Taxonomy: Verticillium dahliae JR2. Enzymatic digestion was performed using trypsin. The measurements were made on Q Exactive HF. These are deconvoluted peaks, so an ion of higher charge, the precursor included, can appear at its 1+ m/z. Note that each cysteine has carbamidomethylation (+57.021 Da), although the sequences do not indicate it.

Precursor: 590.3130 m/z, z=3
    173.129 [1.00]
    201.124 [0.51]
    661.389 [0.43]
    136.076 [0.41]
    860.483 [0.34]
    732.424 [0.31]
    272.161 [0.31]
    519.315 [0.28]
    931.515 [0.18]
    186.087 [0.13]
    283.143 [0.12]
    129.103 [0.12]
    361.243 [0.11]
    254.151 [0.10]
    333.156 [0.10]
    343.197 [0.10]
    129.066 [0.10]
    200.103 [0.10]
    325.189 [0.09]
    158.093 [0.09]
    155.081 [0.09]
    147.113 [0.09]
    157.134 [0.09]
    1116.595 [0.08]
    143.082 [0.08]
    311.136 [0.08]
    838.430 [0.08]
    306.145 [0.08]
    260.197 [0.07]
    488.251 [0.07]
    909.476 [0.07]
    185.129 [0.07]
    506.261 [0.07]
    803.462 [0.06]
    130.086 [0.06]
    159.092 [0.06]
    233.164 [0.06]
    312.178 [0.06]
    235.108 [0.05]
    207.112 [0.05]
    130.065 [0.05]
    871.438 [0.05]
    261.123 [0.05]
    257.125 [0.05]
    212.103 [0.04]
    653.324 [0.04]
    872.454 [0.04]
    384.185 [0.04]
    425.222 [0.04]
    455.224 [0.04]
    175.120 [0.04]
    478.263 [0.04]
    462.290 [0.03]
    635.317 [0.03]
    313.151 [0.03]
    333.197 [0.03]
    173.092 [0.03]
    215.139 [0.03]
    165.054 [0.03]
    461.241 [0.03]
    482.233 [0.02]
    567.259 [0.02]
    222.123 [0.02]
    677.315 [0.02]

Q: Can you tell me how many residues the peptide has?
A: Number of residues: 19.

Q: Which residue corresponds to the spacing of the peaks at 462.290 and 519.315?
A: The peaks are 57.025 apart, matching glycine (G) with residue mass 57.021.

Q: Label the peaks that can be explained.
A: 147.113 -> y1 +K, 260.197 -> y2 +I, 361.243 -> y3 +T, 462.290 -> y4 +T, 519.315 -> y5 +G, 661.389 -> y7 +AA, 732.424 -> y8 +A, 803.462 -> y9 +A, 860.483 -> y10 +G, 931.515 -> y11 +A, 1116.595 -> y13 +GQ, 201.124 -> b2 +SL, 272.161 -> b3 +A, 343.197 -> b4 +A, 506.261 -> b5 +Y, 653.324 -> b6 +F, 129.103 -> y1-H2O, 130.086 -> y1-NH3, 254.151 -> b3-H2O, 325.189 -> b4-H2O, 488.251 -> b5-H2O, 635.317 -> b6-H2O, 173.129 -> a2, 478.263 -> a5, 129.066 -> internal-AG, 143.082 -> internal-AA, 157.134 -> internal-LA-CO, 158.093 -> internal-GQ-CO, 185.129 -> internal-LA, 186.087 -> internal-GQ, 200.103 -> internal-QA, 207.112 -> internal-AY-CO, 215.139 -> internal-TI, 235.108 -> internal-AY, 257.125 -> internal-GQA, 283.143 -> internal-YF-CO, 306.145 -> internal-AAY, 311.136 -> internal-YF, 333.156 -> internal-FGQ, 136.076 -> imm(Y)

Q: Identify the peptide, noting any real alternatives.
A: SLAAYFGQAGAAAAGTTIK 0.99

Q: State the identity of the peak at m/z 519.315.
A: m/z 519.315 is y5: the last 5 residues (GTTIK), charge 1+.

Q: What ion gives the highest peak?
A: m/z 173.129 = a2; the first 2 residues (SL), charge 1+, minus CO.

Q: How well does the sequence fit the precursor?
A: Expected m/z 590.3125; deviation +0.9 ppm.

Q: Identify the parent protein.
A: Riboflavin synthase (BJF96_g8478, A0A2J8BTT7), residues 200 to 218.